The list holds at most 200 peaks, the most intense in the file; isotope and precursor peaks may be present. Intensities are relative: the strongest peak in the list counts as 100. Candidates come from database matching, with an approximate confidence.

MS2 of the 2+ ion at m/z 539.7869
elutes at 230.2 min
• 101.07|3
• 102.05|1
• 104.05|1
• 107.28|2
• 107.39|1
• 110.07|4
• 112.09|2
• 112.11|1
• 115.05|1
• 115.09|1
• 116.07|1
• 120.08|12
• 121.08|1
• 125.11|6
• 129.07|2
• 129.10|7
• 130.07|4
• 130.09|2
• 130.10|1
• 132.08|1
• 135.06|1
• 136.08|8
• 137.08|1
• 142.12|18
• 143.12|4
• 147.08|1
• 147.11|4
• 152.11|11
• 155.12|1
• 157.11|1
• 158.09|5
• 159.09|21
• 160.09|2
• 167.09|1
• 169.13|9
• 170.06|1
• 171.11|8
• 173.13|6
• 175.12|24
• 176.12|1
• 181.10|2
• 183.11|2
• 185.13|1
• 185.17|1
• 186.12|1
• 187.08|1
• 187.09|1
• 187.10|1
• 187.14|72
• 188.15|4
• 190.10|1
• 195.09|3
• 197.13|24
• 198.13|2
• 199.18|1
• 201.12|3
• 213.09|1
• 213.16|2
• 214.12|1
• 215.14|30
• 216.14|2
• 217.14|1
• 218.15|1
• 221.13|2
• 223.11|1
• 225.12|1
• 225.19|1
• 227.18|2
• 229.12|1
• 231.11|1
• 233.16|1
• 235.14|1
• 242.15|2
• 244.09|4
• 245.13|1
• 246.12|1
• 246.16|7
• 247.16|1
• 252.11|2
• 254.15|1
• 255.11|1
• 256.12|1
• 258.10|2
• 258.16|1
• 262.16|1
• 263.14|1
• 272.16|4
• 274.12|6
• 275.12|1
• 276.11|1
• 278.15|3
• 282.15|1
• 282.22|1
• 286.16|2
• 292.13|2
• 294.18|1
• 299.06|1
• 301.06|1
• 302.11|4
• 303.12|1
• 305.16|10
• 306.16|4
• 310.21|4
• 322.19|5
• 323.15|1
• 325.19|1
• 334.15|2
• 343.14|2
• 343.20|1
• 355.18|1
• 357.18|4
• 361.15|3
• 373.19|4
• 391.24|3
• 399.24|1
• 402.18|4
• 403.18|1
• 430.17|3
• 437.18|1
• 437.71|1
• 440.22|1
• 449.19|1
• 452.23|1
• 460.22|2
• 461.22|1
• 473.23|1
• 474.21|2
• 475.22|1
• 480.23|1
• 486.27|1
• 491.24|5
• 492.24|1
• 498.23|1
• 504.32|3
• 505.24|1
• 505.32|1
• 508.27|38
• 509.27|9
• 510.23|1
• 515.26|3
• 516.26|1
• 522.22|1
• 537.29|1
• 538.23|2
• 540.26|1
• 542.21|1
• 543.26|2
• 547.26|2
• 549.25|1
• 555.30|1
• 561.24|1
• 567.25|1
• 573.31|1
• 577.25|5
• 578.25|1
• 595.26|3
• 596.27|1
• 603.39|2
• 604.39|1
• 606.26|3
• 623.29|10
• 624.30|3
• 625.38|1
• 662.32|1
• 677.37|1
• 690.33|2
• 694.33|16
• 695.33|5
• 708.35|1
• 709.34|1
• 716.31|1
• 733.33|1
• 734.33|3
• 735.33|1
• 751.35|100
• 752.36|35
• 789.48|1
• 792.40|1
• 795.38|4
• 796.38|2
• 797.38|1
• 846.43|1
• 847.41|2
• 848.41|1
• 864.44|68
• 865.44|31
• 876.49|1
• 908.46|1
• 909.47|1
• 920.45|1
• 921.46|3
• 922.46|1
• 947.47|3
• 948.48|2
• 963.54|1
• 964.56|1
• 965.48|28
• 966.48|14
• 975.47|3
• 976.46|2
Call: LTLGADWFR, near certain
Modifications: none; Molecular formula: C51H75N13O13; Calculated mass: 1077.5607 Da; Backbone bonds with an ion: 8 of 8; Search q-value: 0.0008; Measured neutral mass: 1077.559 Da; Order not fixed by the main ion series: none
Matched peaks:
  101.07 int. GA-CO
  112.09 R-NH3 immonium
  120.08 F immonium
  121.08 F immonium 13C
  129.07 int. GA
  143.12 int. LG-CO
  157.11 y1-H2O
  158.09 y1-NH3
  159.09 W immonium
  160.09 W immonium 13C
  171.11 int. LG
  175.12 y1
  176.12 y1 13C
  187.14 a2
  188.15 a2 13C
  197.13 b2-H2O
  198.13 b2-H2O 13C
  215.14 b2
  216.14 b2 13C
  242.15 int. LGA
  244.09 int. GAD
  254.15 int. TLG-H2O
  272.16 int. TLG
  274.12 int. DW-CO
  275.12 int. DW-CO 13C
  302.11 int. DW
  303.12 int. DW 13C
  305.16 y2-NH3
  306.16 int. WF-CO
  310.21 b3-H2O
  322.19 y2
  334.15 int. WF
  343.20 int. TLGA
  357.18 int. LGAD
  430.17 int. GADW
  491.24 y3-NH3
  492.24 y3-NH3 13C
  508.27 y3
  509.27 y3 13C
  606.26 y4-NH3
  623.29 y4
  624.30 y4 13C
  694.33 y5
  695.33 y5 13C
  734.33 y6-NH3
  735.33 y6-NH3 13C
  751.35 y6
  752.36 y6 13C
  846.43 y7-H2O
  847.41 y7-NH3
  848.41 y7-NH3 13C
  864.44 y7
  865.44 y7 13C
  947.47 y8-H2O
  948.48 y8-H2O 13C
  965.48 y8
  966.48 y8 13C

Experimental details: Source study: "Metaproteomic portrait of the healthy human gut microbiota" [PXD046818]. Fecal samples from existing datasets; LC-MS/MS data-dependent label-free acquisition on Orbitrap instruments, no subcellular or offline peptide fractionation; preparation per original studies. Sample details: organism: human gut metagenome; material: feces; clinical group: healthy. enzyme=trypsin. Mass spectrometer orbitrap, fragmentation HCD.